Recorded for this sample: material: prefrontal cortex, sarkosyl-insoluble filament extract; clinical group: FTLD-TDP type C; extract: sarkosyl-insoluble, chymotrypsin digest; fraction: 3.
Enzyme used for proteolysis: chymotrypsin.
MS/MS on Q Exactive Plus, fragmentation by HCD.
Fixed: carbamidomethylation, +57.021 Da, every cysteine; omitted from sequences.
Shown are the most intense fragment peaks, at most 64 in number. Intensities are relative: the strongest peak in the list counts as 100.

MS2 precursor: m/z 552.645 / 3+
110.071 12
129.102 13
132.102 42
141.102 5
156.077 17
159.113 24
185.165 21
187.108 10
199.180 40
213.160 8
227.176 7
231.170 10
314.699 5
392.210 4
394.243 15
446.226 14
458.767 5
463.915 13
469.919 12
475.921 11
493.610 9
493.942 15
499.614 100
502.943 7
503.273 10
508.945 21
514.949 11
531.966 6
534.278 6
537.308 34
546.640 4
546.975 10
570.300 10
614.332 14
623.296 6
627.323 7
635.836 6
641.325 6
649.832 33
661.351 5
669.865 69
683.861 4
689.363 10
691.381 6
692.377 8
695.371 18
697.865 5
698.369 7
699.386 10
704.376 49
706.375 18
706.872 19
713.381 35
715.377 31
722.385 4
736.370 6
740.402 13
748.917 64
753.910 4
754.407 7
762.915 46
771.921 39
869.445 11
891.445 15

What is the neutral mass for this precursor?
By the relation M = (m/z − 1.00728) × 3, M is 1654.913 Da.

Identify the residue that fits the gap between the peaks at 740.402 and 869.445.
The spacing of 129.043 matches glutamate (E), whose residue mass is 129.043.

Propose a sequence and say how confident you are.
LINRNEENRAKSVL - confident

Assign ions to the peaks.
y1 +L (132.102); y2 +V (231.170); y7 2+ (394.243); y8 2+ +E (458.767); y12 2+ (715.377); y13 2+ +I (771.921); y13 3+ (514.949); b2 +LI (227.176); b6 (740.402); b7 +E (869.445); b9 2+ +NR (570.300); b11 2+ +AK (669.865); b12 2+ +S (713.381); b13 2+ +V (762.915); y2-H2O (213.160); y12-H2O 2+ (706.375); y12-NH3 2+ (706.872); b11-NH3 2+ (661.351); b12-H2O 2+ (704.376); b13-H2O 2+ (753.910); b13-NH3 2+ (754.407); a2 (199.180); precursor-H2O 3+ (546.640); internal SV-CO (159.113); internal SV (187.108)